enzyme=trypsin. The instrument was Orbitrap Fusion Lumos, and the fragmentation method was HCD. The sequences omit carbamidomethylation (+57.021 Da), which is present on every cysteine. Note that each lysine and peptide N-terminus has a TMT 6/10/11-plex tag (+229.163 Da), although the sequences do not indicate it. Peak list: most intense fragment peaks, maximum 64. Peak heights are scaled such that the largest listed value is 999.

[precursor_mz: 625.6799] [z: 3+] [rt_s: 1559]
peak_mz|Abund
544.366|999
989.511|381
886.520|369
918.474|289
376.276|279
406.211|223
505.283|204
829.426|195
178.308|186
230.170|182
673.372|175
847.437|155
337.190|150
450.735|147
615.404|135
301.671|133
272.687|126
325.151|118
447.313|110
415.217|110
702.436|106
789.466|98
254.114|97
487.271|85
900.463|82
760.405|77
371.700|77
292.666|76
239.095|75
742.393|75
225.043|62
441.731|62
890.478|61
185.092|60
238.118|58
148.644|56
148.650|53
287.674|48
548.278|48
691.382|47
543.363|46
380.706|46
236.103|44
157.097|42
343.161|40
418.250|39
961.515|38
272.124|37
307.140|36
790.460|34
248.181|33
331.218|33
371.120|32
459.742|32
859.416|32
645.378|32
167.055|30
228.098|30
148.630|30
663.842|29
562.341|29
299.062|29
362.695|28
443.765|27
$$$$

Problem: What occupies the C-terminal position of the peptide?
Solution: Lysine, K.

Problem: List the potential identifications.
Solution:
  TSSPASSAAPSSAPAK: 0.99

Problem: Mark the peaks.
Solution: 376.276 y1+, 447.313 y2+, 544.366 y3+, 272.687 y3++, 615.404 y4+, 702.436 y5+, 789.466 y6+, 886.520 y7+, 443.765 y7++, 331.218 b1+, 418.250 b2+, 505.283 b3+, 673.372 b5+, 760.405 b6+, 847.437 b7+, 918.474 b8+, 989.511 b9+, 487.271 b3-H2O+, 742.393 b6-H2O+, 829.426 b7-H2O+, 900.463 b8-H2O+, 645.378 a5+, 890.478 a8+, 961.515 a9+, 157.097 internal-SP-CO, 185.092 internal-SP, 254.114 internal-SSP-H2O, 272.124 internal-SSP, 343.161 internal-SSPA, 230.170 whole tag

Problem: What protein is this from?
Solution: ATP synthase subunit beta-1, mitochondrial (At5g08670, P83483), residues 53 to 68; number of other genes with the same peptide: 4.

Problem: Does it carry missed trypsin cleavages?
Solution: It has none.

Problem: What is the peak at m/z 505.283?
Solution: Ion b3+ is the peak at m/z 505.283: the first 3 residues (TSS), charge 1+.

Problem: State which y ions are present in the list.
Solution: y1, y2, y3, y4, y5, y6 and y7.